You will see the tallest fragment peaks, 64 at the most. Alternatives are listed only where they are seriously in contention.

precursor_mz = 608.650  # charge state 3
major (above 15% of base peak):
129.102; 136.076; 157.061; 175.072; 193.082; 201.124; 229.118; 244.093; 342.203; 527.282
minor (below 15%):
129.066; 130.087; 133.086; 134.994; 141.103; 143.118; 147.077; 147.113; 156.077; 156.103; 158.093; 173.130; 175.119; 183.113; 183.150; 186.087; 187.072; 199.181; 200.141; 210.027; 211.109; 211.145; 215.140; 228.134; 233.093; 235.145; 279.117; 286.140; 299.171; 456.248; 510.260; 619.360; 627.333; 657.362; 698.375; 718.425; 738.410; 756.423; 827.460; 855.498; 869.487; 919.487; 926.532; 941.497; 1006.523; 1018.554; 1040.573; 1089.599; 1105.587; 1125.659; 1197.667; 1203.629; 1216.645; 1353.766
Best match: DILNAVKDKVDAVYSSS [fairly high]
Modified residues: none | Formula: C79H130N20O29 | Monoisotopic mass: 1822.9313 Da | Matched intensity: 55% | Bond coverage: 5 of 16 | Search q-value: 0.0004 | Protein match: Long-chain-fatty-acid--CoA ligase 1 (FAA1, P30624) | Protein positions: 684-700 | Taxon: Saccharomyces cerevisiae | Observed mass: 1822.928 Da
Assigned peaks: 136.076: imm Y, 158.093: internal-NA-CO, 175.072: y2-H2O, 186.087: internal-NA, 187.072: internal-DA, 193.082: y2, 200.141: internal-LN-CO, 201.124: a2, 211.109: b2-H2O, 228.134: internal-LN, 229.118: b2, 286.140: internal-VDA, 299.171: internal-LNA, 342.203: b3, 456.248: b4, 510.260: b5-NH3, 527.282: b5

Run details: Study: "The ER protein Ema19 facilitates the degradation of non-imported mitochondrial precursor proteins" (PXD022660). Species in the dataset: Chlamydomonas reinhardtii and Saccharomyces cerevisiae. Conditions of this sample: material: cell lysate; medium: full medium with 2% glucose; extract: GFP-Trap co-immunoprecipitation, on-bead tryptic digest. Protein cleavage by trypsin. Instrument: Q Exactive HF. Charge deconvolution was applied to those fragments whose charge was readable.